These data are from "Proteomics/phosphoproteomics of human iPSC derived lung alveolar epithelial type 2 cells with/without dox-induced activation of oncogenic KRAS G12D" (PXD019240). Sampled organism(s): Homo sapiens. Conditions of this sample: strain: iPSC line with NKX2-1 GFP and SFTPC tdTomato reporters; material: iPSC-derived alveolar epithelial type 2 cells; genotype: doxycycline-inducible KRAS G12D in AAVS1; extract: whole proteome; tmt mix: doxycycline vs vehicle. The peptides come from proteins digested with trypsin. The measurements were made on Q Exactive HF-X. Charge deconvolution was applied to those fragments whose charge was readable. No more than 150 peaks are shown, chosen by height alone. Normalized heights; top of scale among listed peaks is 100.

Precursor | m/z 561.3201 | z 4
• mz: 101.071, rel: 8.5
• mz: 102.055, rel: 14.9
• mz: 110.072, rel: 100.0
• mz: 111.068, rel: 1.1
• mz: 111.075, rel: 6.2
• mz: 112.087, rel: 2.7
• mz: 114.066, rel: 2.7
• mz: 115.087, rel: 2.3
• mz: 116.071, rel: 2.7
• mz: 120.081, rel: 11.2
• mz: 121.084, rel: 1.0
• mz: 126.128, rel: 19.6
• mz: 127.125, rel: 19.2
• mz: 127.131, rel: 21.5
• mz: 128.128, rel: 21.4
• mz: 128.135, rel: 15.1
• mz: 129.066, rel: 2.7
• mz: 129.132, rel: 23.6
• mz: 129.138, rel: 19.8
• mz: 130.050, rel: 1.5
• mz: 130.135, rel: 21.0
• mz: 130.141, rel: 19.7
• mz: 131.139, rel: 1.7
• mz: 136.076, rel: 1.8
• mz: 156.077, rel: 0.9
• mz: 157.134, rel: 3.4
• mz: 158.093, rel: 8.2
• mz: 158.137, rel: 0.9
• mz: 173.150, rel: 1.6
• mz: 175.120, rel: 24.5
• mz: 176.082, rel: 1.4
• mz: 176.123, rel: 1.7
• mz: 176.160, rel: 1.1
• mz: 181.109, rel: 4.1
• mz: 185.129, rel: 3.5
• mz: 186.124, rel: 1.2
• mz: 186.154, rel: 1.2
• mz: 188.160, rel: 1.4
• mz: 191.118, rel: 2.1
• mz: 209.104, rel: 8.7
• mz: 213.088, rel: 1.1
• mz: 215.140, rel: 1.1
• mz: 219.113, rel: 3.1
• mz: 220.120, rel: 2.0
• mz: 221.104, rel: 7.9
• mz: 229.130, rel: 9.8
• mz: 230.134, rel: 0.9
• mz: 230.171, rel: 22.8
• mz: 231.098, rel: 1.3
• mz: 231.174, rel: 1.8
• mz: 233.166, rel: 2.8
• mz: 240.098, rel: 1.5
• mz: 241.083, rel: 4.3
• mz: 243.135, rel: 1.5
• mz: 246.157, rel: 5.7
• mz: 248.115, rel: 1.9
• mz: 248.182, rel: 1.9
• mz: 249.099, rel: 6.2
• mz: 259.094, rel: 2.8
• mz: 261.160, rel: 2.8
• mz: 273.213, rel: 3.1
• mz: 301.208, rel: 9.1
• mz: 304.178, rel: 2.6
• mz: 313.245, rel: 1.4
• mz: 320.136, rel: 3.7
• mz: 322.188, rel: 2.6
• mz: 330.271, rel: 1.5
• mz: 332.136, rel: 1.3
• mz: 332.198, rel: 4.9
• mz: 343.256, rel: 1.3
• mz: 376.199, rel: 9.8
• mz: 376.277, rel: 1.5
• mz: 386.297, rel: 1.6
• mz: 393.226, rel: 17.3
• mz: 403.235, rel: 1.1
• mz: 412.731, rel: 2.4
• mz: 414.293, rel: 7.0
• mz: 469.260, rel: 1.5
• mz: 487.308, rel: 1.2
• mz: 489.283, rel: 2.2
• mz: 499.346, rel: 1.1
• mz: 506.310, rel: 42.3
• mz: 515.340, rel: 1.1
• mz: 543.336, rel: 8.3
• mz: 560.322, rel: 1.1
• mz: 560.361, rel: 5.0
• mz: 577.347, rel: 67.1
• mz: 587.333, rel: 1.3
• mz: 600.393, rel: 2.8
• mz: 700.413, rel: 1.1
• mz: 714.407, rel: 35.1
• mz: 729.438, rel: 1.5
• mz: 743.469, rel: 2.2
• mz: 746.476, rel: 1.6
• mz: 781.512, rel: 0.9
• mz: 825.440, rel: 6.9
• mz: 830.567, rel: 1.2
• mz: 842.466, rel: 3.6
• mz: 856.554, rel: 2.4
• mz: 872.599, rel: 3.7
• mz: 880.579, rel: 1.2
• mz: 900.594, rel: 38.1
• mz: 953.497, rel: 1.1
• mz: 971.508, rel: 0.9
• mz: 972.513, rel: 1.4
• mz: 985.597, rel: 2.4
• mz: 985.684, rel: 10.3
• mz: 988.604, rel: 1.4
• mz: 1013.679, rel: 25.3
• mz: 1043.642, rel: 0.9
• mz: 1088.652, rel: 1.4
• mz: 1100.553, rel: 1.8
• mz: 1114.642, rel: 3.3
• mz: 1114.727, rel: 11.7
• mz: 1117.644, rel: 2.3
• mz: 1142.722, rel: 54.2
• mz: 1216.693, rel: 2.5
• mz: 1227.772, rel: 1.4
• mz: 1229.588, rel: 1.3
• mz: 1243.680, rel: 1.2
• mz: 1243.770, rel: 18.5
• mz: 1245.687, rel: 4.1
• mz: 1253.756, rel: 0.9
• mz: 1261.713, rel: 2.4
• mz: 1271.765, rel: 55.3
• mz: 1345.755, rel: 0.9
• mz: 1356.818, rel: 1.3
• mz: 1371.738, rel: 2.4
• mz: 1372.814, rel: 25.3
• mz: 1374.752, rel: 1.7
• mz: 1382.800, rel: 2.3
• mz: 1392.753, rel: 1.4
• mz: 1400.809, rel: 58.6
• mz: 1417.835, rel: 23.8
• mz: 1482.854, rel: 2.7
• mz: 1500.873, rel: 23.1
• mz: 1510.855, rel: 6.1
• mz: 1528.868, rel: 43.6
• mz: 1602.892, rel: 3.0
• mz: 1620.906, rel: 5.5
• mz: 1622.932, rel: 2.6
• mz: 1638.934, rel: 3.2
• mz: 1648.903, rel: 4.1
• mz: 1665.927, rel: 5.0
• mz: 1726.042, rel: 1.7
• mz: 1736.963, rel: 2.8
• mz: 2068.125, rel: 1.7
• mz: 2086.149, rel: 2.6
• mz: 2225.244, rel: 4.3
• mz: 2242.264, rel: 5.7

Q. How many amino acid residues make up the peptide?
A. It contains 15 residues.

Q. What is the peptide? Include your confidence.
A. (+229.16)-AIEK(+229.16)LEEEQHALFAR [0.99]

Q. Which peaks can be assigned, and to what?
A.
110.07	immonium H
577.35	y5
1400.81	b8
1271.77	b7
1142.72	b6
1528.87	b9
506.31	y4
900.59	b4
714.41	y6
1013.68	b5
1372.81	a8
175.12	y1
129.13	reporter ion
1500.87	a9
230.17	whole tag
127.13	reporter ion
128.13	reporter ion
130.14	reporter ion
129.14	reporter ion
130.14	reporter ion
126.13	reporter ion
127.13	reporter ion
1243.77	a7
393.23	y3
128.14	reporter ion
102.06	immonium E
1114.73	a6
120.08	immonium F
985.68	a5
229.13	y2-NH3
376.20	y3-NH3
301.21	b1
209.10	int(HA)
101.07	immonium Q
543.34	b3
158.09	y1-NH3
414.29	b2
825.44	y7-NH3
111.08	immonium H 13C
1510.86	b9-H2O
2242.26	precursor
246.16	y2
1665.93	b10
332.20	int(ALF)
241.08	int(EE-H2O)
1648.90	b10-NH3
181.11	int(HA-CO)
872.60	a4
842.47	y7
185.13	int(AL)
157.13	int(AL-CO)
273.21	a1
219.11	int(FA)
259.09	int(EE)
1736.96	b11
233.17	int(LF-CO)
600.39	int(IEK(+229.16))
261.16	int(LF)
112.09	immonium R-NH3
322.19	int(HAL)
1382.80	b8-H2O
489.28	y4-NH3
191.12	int(FA-CO)
231.17	whole tag 13C
1100.55	y9
176.12	y1 13C
131.14	reporter ion
386.30	a2
243.14	int(IE)
469.26	int(HALF)
729.44	int(EK(+229.16)LE)
1229.59	y10
231.10	int(EE-CO)
487.31	int(EK(+229.16))
953.50	y8-H2O
515.34	a3
215.14	int(IE-CO)
403.24	int(ALFA)
121.08	immonium F 13C
230.13	y2-NH3 13C
158.14	int(AL-CO) 13C
1253.76	b7-H2O
971.51	y8

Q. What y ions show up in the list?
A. y1, y2, y3, y4, y5, y6, y7, y8, y9 and y10.

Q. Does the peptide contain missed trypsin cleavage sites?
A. Cleavage was missed after K4, for a total of 1.

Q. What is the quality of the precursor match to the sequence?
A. The m/z should be 561.3204 in theory, so the error is -0.5 ppm.